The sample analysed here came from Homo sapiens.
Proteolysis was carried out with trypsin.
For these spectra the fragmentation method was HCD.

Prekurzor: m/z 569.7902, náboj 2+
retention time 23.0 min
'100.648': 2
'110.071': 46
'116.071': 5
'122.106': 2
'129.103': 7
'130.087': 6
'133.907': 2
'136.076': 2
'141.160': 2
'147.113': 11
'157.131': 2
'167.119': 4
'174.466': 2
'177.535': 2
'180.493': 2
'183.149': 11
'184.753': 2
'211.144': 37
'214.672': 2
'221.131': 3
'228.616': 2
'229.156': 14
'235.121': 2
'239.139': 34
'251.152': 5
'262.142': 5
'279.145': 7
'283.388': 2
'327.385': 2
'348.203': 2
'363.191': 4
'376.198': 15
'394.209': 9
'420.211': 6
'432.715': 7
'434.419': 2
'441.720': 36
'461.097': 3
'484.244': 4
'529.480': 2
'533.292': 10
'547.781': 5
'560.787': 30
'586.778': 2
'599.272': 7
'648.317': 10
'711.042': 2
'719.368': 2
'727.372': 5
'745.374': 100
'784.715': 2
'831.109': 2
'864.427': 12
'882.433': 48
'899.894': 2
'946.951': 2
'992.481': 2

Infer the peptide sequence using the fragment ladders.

Since the precursor at m/z 569.7902 has charge 2+, its neutral mass is 1137.566 Da.

Beginning at water plus a proton (19.018), read the y ions from the C-terminus:
y1 147.113: +128.095 = K
y2 262.142: +115.029 = D
y3 363.191: +101.049 = T
y4 420.211: +57.020 = G
y5 533.292: +113.081 = L/I
y6 648.317: +115.025 = D
y7 745.374: +97.057 = P
y8 882.433: +137.059 = H
Interval from the last y ion to the full peptide (MH+): 256.14 = a gap consistent with K + Q

b series read N-terminus first; origin at a proton (1.007):
b ion 394.209: +393.202 = a gap that this step does not resolve
b ion 719.368: +325.159 = a gap that this step does not resolve
b ion 992.481: +273.113 = a gap consistent with C(+57.02) + L/I, or S + W
Interval from the last b ion to the full peptide (MH+ less H2O): 128.08 = K

Together the steps give {256.14}HPDLGTDK, with each open stretch written as its mass. L = Leu or Ile.

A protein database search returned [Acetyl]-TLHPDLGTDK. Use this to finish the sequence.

256.14: [Acetyl]-TL, 256.142 by calculation
The whole peptide comes to 1137.567 Da, against 1137.566 measured.

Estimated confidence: very strong
Assignments: 110.071 [imm H], 116.071 [a1], 129.103 [y1-H2O], 130.087 [y1-NH3], 147.113 [y1], 229.156 [a2], 235.121 [internal HP], 239.139 [b2-H2O], 251.152 [internal LH], 262.142 [y2], 348.203 [internal LHP], 363.191 [y3], 376.198 [b3-H2O], 394.209 [b3], 420.211 [y4], 432.715 [y8-H2O²⁺], 441.720 [y8²⁺], 484.244 [internal PDLGT], 533.292 [y5], 560.787 [precursor-H2O²⁺], 599.272 [internal PDLGTD], 648.317 [y6], 719.368 [b6], 727.372 [y7-H2O], 745.374 [y7], 864.427 [y8-H2O], 882.433 [y8], 992.481 [b9]